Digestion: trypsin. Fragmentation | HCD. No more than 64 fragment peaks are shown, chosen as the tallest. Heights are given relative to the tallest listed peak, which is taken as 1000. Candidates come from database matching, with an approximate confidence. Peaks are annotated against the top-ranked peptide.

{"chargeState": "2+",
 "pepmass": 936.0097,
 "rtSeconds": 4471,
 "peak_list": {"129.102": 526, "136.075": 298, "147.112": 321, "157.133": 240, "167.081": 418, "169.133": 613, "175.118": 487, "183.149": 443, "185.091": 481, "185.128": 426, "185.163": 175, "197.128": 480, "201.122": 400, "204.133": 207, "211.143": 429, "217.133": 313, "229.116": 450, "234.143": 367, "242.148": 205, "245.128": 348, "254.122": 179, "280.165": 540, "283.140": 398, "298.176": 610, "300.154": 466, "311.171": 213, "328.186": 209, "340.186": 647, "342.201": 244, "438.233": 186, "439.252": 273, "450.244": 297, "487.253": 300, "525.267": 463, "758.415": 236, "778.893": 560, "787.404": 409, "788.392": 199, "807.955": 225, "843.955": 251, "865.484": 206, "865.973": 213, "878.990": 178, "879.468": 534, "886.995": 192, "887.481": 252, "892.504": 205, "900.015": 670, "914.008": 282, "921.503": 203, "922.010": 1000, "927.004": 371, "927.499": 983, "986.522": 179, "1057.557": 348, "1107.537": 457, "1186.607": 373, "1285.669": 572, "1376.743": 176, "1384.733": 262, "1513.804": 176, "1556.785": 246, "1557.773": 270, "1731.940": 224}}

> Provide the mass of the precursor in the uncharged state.
1870.005 Da, where the mass equals 2 times (m/z − 1.00728).

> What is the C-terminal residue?
R, that is, arginine.

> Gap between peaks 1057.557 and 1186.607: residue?
The step is 129.050; glutamate (E) has residue mass 129.043 and matches it.

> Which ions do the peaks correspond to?
- 175.12: y1 +R
- 788.39: y7
- 986.52: y9 +VV
- 1057.56: y10 +A
- 1186.61: y11 +E
- 1285.67: y12 +V
- 1384.73: y13 +V
- 245.13: b2 +FP
- 487.25: b4 +LE
- 217.13: a2
- 242.15: internal IGA
- 300.15: internal VEA
- 328.19: internal EVV
- 340.19: internal PLE
- 342.20: internal LEV
- 439.25: internal PLEV

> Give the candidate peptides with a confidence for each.
FPLEVVEAVVNEIGAER - probable, 90%

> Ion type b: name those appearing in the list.
b2 and b4.

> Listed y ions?
y1, y7, y9, y10, y11, y12 and y13.

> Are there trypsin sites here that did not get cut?
Count: 0.

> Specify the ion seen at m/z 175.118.
The peak at m/z 175.118 is y1: the last residue (R), charge 1+.